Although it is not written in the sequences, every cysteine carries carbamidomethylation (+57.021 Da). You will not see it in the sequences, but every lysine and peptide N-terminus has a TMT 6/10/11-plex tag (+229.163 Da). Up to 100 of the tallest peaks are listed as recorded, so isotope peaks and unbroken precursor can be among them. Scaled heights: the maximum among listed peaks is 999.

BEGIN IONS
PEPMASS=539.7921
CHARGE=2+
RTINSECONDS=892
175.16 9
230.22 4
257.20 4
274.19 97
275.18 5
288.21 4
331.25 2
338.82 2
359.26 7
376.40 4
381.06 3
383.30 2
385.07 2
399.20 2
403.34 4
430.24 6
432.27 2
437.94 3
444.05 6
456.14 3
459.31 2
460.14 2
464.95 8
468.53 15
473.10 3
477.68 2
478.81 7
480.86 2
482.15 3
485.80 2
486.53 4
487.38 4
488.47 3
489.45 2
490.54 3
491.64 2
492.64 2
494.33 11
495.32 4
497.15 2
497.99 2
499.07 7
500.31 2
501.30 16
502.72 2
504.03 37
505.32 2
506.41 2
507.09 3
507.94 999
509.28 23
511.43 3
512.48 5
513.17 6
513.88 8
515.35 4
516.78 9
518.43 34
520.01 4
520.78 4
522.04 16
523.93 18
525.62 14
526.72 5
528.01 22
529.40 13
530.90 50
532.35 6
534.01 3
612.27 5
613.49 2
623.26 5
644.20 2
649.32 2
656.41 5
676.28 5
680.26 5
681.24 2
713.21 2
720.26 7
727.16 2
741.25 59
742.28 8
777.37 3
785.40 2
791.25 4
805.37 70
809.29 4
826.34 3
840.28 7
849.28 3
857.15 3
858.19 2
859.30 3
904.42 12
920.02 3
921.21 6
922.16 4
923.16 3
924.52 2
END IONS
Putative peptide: EAVM(+15.99)EVR (0.90)
Mods: oxidation on M4 | Elemental formula: C42[13C]4H80N11[15N]O15S | Calculated mass: 1077.5691 Da | Explained intensity: 12% | Cleavages seen: 1 of 6 | Protein: Sec1 family domain-containing protein 2 (SCFD2, Q8WU76) | Protein positions: 354-360 | Taxon: Homo sapiens | Precursor neutral mass: 1077.570 Da
Fragment annotation:
274.19 y2
530.90 prec-H2O++
805.37 b5

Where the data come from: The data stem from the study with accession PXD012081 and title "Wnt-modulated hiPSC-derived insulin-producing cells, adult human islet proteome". The material is from Homo sapiens. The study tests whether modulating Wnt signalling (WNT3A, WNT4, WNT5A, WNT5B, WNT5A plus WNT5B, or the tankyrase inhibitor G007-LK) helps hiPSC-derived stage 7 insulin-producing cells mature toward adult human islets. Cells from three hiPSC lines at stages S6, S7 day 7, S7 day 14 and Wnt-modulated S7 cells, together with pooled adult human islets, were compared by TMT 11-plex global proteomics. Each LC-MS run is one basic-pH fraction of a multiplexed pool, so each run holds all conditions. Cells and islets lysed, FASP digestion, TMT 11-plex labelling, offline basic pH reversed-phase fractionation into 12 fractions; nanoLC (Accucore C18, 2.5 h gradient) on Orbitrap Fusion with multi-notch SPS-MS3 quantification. Sample conditions: run type: fraction series; material: hiPSC-derived pancreatic endocrine cells and adult pancreatic islets (mixed in TMT pool); extract: basic pH reversed-phase peptide fraction. Proteins were subjected to digestion with trypsin. Instrument: Orbitrap Fusion (fragmentation by CID). The fragment scans are low resolution (about ±0.5 m/z).